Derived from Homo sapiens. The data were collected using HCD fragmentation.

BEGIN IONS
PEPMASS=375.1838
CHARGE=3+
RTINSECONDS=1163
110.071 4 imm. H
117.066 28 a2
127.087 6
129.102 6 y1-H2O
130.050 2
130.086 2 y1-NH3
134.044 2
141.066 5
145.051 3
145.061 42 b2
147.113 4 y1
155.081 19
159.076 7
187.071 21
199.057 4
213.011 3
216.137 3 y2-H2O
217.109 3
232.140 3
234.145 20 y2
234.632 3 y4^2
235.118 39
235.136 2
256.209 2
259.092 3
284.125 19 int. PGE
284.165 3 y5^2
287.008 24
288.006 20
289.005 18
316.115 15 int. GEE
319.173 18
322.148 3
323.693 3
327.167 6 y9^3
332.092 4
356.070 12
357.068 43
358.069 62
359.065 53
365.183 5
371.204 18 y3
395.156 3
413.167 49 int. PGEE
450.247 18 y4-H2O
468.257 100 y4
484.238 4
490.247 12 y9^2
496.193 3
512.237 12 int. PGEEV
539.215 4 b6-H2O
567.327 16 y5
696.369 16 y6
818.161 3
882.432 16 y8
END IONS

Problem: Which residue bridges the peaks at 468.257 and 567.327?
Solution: The distance between the peaks is 99.070, which fits the residue mass of valine (V), 99.068.

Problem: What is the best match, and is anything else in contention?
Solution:
1) SGPGEEVPHSK | 0.99